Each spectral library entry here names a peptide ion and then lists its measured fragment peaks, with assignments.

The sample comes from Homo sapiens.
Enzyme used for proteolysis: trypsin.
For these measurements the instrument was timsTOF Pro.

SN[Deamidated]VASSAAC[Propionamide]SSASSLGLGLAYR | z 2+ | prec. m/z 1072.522
[1074.530,100],
[749.428,32] (y(7)),
[790.425,29],
[579.325,25] (y(5)),
[600.263,18] (b(7)-18),
[1106.010,18],
[949.541,15] (y(9)),
[1262.616,15],
[1261.623,15],
[773.366,14],
[1064.009,13] (precursor-17^2),
[409.221,12] (y(3)),
[861.456,12],
[689.310,12] (b(8)),
[886.455,11],
[634.336,11],
[1037.576,10],
[862.513,10] (y(8)),
[338.183,9] (y(2)),
[618.274,9] (b(7)),
[845.349,9] (b(9)-18),
[887.446,8],
[522.303,7] (y(4)),
[1036.574,7] (y(10)),
[529.230,7] (b(6)-18),
[1281.679,7] (y(13)),
[460.206,7] (b(5)),
[1074.865,7],
[1194.646,7] (y(12)),
[1063.506,7] (precursor-18^2),
[440.270,6],
[692.409,6] (y(6)),
[950.400,6] (b(10)),
[1455.703,6] (y(14)),
[1055.005,6],
[1195.489,6] (b(13)),
[1055.977,6],
[1090.442,6] (b(12)-18),
[1374.698,5],
[1097.000,5],
[653.297,5],
[827.353,5],
[1064.994,5],
[1204.594,5],
[1378.591,5] (b(15)-17),
[943.475,5],
[864.351,5],
[640.332,4],
[974.530,4],
[345.142,4],
[1107.611,4] (y(11)),
[1306.599,4],
[925.483,4],
[1565.703,4] (b(17)),
[559.285,4],
[1435.656,4],
[513.224,4],
[1490.708,4],
[371.164,4],
[1065.036,4],
[625.354,4],
[582.247,3],
[921.957,3] (y(19)^2),
[512.271,3]
Conf.: 0.95